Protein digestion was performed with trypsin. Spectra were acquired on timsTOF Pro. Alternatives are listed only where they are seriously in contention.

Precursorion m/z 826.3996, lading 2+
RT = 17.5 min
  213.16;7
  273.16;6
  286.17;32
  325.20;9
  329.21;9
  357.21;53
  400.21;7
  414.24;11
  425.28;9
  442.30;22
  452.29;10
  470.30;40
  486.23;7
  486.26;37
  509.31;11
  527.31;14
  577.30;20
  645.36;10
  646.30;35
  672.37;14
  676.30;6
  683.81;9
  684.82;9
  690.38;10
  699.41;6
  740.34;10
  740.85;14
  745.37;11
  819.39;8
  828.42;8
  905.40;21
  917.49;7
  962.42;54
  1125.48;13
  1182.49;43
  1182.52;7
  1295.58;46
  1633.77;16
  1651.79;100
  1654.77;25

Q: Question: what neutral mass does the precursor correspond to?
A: M = (m/z − 1.00728) × 2 = 1650.785 Da.

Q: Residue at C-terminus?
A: Arginine, symbol R.

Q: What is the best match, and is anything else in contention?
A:
- TALALGYGC(cam)VC(cam)PVDR (0.99)

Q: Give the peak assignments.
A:
1651.79 → parent
962.42 → y8
357.21 → b4
1295.58 → y11
1182.49 → y10
470.30 → b5
486.26 → y4
646.30 → y5
286.17 → b3
442.30 → a5
905.40 → y7
672.37 → b7-H2O
527.31 → b6
1125.48 → y9
509.31 → b6-H2O
745.37 → y6
452.29 → b5-H2O
690.38 → b7
683.81 → y12(2+)

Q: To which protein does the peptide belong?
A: cysteine desulfurase (Amuc_0470, B2UNT8), residues 101 to 115.